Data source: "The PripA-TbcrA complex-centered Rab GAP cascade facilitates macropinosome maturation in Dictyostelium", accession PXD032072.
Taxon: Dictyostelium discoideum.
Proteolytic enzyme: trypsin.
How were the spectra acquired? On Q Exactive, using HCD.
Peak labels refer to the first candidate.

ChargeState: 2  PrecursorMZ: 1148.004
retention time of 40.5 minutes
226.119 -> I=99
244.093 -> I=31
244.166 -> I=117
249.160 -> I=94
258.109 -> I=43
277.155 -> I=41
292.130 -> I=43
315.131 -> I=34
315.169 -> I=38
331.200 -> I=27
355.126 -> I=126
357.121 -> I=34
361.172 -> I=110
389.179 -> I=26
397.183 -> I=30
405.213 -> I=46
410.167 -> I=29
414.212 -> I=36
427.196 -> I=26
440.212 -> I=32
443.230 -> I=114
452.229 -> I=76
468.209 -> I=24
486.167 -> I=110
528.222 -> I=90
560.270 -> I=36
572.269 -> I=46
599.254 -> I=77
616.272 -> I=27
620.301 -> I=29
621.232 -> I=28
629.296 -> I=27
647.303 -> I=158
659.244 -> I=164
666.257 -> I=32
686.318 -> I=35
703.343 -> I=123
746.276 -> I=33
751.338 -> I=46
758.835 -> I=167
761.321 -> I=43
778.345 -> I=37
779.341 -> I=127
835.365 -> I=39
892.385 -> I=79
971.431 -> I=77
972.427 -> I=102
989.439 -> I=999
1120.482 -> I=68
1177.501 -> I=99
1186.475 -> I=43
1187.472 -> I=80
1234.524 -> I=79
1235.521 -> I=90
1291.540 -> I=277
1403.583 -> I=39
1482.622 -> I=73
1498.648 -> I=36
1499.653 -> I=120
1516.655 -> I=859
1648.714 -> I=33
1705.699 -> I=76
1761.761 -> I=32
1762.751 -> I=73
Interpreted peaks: 244.166: y2 +PK; 331.200: y3 +S; 560.270: y5 +ND; 647.303: y6 +S; 778.345: y7 +M; 835.365: y8 +G; 892.385: y9 +G; 989.439: y10 +P; 1120.482: y11 +M; 1177.501: y12 +G; 1234.524: y13 +G; 1291.540: y14 +G; 1516.655: y16 +PQ; 758.835: y16²⁺; 1761.761: y19 +GGM; 277.155: b2 +LY; 405.213: b3 +Q; 779.341: b7; 1648.714: b17; 629.296: y6-H2O; 971.431: y10-H2O; 972.427: y10-NH3; 1498.648: y16-H2O; 761.321: b7-H2O; 1499.653: b16-H2O; 249.160: a2; 226.119: int. PQ; 244.093: int. EGG; 258.109: int. QE; 292.130: int. YQ; 315.131: int. QEG; 397.183: int. PQGGG; 528.222: int. PQGGGM; 1235.521: y13+i
Putative IDs:
1. LYQEGGMPQGGGMPGGMSNDSPK (99%)
Protein: Heat shock cognate 70 kDa protein 1 (hspB, P36415)
Species: Dictyostelium discoideum
Observed mass: 2293.993 Da
Residues whose order the peaks leave open: L1-Y2, G5-M7, P8-Q9, N19-D20, P22-K23